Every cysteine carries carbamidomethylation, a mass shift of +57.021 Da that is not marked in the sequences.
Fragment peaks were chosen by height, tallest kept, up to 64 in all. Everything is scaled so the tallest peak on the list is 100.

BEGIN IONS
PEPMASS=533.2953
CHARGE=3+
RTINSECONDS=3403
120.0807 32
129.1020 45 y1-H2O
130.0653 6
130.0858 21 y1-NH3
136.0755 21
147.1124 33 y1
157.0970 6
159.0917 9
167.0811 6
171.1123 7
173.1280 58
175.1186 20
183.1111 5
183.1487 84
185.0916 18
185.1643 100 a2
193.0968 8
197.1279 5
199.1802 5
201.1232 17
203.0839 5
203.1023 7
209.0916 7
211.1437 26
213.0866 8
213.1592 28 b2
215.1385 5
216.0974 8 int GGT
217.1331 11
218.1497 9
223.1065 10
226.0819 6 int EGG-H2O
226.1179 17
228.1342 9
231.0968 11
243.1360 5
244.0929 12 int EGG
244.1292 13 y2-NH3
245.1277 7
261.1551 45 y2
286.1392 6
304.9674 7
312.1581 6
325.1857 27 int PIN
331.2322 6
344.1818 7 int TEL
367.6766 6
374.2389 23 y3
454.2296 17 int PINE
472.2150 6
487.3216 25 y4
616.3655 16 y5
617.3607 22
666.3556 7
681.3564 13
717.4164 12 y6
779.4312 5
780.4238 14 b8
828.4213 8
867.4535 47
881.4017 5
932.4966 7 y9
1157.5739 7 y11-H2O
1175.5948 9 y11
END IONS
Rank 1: LVPINEGGTTELLNK (high)
Modified residues: none
Theoretical neutral mass: 1596.8723 Da
Explained intensity: 45%
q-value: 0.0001
Source protein: Leucine zipper transcription factor-like protein 1 (Lztfl1, Q9JHQ5)
Protein's organism: Mus musculus
Order taken from the database: L1-V2, P3-I4, N5-E6

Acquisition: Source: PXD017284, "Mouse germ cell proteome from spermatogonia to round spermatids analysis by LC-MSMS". Species: Mus musculus. Recorded for this sample: material: male germ cells; fraction: fraction 3. The enzyme used for digestion was trypsin. Acquisition: HCD on Q Exactive HF.